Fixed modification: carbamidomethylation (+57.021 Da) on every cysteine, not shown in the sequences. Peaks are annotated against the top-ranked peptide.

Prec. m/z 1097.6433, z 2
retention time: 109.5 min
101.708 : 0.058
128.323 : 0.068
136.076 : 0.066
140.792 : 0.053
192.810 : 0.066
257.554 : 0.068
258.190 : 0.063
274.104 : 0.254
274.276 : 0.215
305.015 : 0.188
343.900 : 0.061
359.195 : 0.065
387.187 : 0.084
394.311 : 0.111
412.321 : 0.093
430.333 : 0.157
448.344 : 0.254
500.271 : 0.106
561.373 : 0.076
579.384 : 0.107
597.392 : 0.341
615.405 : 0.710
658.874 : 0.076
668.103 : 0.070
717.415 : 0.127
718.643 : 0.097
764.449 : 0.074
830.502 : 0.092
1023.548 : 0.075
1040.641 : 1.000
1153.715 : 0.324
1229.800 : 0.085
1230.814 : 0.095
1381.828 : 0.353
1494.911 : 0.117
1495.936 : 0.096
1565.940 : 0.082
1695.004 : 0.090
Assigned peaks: 717.415 y6, 830.502 y7 +L, 1040.641 y9 +PL, 1153.715 y10 +L, 1381.828 y12 +DL, 1494.911 y13 +L, 1565.940 y14 +A, 274.104 b3 +GDT, 387.187 b4 +L, 500.271 b5 +L, 1023.548 b10-NH3, 359.195 a4
Sequence: GDTLLQALDLLPLLIQTVEK picked at isotope +1 (prob. 0.90)
Modifications: none
Cleavages seen: 10 of 19
Source protein: Stalled ribosome sensor GCN1 (GCN1, Q92616)
Protein positions: 456-475
Protein's organism: Homo sapiens
Order not shown by the fragments: G1-T3, D9-L10, P12-L13, I15-K20

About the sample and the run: The sample is from Homo sapiens. Sample conditions: material: kidney tissue; method: LC-MS/MS, Q Exactive HF. Proteolysis: trypsin. Fragmentation was done with HCD.